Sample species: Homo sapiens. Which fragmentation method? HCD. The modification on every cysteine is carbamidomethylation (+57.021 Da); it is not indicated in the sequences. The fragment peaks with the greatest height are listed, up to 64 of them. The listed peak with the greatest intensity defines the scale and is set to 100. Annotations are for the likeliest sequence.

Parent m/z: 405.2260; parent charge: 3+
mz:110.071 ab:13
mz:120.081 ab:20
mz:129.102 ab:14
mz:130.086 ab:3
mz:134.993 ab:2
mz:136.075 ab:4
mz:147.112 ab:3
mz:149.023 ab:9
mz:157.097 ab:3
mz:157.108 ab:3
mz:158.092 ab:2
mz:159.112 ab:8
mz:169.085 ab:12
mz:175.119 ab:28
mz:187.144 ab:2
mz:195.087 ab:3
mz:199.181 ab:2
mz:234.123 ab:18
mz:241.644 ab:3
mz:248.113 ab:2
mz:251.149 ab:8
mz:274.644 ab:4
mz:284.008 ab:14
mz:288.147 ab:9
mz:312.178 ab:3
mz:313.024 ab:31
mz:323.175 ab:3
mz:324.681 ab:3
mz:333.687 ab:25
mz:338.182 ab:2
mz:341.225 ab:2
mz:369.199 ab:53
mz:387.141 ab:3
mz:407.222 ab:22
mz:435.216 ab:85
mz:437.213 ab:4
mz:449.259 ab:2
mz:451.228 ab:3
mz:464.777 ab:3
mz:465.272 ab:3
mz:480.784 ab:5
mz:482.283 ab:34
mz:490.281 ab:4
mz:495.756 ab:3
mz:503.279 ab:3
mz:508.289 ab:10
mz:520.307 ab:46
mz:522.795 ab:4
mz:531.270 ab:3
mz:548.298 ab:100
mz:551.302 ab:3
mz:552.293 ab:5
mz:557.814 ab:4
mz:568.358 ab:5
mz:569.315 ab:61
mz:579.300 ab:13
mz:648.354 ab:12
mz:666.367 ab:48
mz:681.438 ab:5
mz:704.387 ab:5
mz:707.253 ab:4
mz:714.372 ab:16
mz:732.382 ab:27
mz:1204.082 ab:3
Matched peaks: 110.071 is immonium H, 120.081 is immonium F, 157.108 is y1-18, 158.092 is y1-17, 175.119 is y1, 195.087 is int GH, 241.644 is y4^2, 288.147 is b2, 312.178 is y2, 323.175 is b5^2, 324.681 is y6-18^2, 333.687 is y6^2, 369.199 is y3, 407.222 is a3, 435.216 is b3, 482.283 is y4, 520.307 is a4, 531.270 is b4-17, 548.298 is b4, 551.302 is y5-18, 552.293 is y5-17, 569.315 is y5, 648.354 is y6-18, 666.367 is y6, 704.387 is a6, 714.372 is b6-18, 732.382 is b6
Peptide matches:
1) RMFLPSLGHR (confidence 99%)
Formula: C54H88N18O12S | Monoisotopic mass: 1212.6550 Da | Precursor error: +1.0 ppm | Explained intensity: 74% | Observed mass: 1212.656 Da | Residues whose order the peaks leave open: R1-M2